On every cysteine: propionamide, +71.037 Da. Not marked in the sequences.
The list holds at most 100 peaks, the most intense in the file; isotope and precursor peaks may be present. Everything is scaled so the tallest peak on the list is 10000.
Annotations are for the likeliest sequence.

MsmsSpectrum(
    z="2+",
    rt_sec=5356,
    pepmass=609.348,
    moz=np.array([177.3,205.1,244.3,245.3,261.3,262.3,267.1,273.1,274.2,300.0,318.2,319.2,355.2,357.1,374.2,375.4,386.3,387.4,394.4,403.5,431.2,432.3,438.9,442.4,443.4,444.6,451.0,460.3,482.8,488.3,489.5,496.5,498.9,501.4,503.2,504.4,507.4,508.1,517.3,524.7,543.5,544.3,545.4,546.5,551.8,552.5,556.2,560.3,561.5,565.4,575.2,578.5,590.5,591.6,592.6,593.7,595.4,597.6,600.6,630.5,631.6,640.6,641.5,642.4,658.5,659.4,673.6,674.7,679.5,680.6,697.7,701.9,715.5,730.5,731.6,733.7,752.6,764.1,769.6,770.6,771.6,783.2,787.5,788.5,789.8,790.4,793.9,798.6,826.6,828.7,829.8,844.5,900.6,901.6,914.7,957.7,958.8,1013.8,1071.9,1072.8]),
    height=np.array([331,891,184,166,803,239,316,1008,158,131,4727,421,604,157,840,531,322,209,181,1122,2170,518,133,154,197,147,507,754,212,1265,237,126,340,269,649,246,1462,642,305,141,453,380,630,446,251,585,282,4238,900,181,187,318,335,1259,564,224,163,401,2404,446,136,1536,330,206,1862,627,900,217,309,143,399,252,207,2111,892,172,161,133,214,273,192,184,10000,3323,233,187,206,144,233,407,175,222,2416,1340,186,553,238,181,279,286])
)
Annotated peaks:
261.3	y2 +NK
374.2	y3 +L
503.2	y4 +E
560.3	y5 +G
673.6	y6 +I
730.5	y7 +G
787.5	y8 +G
900.6	y9 +L
507.4	y10++ +L
205.1	b2 +GF
318.2	b3 +L
431.2	b4 +L
488.3	b5 +G
545.4	b6 +G
658.5	b7 +I
715.5	b8 +G
844.5	b9 +E
957.7	b10 +L
826.6	b9-H2O
177.3	a2
403.5	a4
460.3	a5
600.6	prec-H2O++
432.3	b4 13C
489.5	b5 13C
504.4	y4 13C
561.5	y5 13C
659.4	b7 13C
674.7	y6 13C
731.6	y7 13C
788.5	y8 13C
901.6	y9 13C
958.8	b10 13C
Call: GFLLGGIGELNK
Conf.: 0.99
Modified residues: none
Calculated mass: 1216.6816 Da
Share of listed intensity explained: 70%
Backbone bonds with an ion: 9 of 11
Source protein: V-type proton ATPase subunit F (ATP6V1F, Q16864)
Taxon: Homo sapiens
Order taken from the database: G1-F2, N11-K12

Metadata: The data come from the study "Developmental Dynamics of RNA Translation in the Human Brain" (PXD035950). The sample analysed here came from Homo sapiens. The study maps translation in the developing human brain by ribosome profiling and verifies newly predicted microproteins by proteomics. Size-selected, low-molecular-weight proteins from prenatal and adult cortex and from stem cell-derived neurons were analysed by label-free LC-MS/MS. Experimental condition: material: neurons. The sample was digested using trypsin. Recorded with CID fragmentation (instrument: LTQ Orbitrap Velos). MS2 resolution: low (0.5 m/z tolerance).